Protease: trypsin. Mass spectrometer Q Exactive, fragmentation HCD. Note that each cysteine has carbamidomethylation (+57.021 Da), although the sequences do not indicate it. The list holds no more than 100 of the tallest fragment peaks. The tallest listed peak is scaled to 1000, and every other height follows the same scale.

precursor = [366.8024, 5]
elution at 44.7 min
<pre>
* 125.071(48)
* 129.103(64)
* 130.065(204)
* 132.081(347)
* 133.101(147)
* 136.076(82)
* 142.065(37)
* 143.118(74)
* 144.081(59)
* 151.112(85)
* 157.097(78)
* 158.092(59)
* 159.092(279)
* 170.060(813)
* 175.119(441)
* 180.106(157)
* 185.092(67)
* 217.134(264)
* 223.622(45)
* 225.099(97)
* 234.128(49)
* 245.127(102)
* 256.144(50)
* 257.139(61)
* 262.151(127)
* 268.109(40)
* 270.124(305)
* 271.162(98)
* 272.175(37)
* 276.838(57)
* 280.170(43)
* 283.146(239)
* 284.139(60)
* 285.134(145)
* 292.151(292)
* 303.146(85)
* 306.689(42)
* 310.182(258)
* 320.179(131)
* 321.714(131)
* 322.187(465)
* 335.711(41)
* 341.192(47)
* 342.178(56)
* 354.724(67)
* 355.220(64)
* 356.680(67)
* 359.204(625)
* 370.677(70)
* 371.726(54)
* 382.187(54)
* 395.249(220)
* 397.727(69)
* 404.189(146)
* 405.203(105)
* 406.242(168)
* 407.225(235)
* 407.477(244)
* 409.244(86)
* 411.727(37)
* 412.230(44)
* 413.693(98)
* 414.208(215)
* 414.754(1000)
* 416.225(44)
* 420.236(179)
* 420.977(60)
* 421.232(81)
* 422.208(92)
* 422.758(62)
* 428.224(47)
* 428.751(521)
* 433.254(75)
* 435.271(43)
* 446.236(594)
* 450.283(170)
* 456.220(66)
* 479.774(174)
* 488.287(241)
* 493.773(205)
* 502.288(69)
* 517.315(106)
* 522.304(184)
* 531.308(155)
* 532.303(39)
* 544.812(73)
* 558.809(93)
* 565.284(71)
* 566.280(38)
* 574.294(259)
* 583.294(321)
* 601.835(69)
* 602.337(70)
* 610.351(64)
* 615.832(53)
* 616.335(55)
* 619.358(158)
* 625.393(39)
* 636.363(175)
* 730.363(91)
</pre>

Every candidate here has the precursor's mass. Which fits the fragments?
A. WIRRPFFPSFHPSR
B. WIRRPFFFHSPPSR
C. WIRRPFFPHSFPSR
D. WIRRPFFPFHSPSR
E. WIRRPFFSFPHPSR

The answer is D, WIRRPFFPFHSPSR.

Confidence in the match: 99%
Assignments: 158.09 y1-NH3, 159.09 imm W, 175.12 y1, 180.11 y3++, 223.62 y4++, 245.13 y2-NH3, 262.15 y2, 272.18 a2, 283.15 y5-H2O++, 292.15 y5++, 306.69 b4++, 341.19 y3-H2O, 342.18 y3-NH3, 355.22 b5++, 356.68 y6-H2O++, 359.20 y3, 382.19 int. PFH, 405.20 y7-H2O++, 414.21 y7++, 420.24 b6-NH3++, 428.22 y4-H2O, 428.75 b6++, 446.24 y4, 493.77 b7-NH3++, 502.29 b7++, 565.28 y5-H2O, 583.29 y5, 615.83 b9-NH3++, 616.34 b9-NH3++ 13C, 730.36 y6